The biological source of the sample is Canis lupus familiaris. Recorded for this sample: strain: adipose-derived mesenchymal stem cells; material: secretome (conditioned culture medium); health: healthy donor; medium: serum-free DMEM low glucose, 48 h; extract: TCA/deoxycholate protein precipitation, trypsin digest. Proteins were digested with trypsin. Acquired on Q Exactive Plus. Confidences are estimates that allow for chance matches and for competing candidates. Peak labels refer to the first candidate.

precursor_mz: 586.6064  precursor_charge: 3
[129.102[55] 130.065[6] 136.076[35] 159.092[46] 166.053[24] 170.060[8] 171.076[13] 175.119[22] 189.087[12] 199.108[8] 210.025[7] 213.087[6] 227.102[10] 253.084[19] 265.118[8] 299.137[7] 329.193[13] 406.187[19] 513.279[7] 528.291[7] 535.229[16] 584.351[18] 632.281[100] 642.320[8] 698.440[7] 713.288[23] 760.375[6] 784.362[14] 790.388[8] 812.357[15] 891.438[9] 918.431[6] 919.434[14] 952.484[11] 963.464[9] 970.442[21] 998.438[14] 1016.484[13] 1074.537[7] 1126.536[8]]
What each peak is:
632.281  y5
159.092  imm(W)
136.076  imm(Y)
713.288  b5
175.119  y1
970.442  a7
406.187  y3
535.229  y4
812.357  b6
784.362  a6
998.438  b7
227.102  int PE
1126.536  b8
199.108  int PE-CO
299.137  a2
760.375  y6
Suggested sequence: YYDRDVWKPEAC[Carbamidomethyl]R - 0.99
Modifications: carbamidomethylation on C12
Elemental formula: C78H112N22O23S
Theoretical neutral mass: 1756.7991 Da
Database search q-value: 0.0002
Order taken from the database: Y1-D5, A11-C12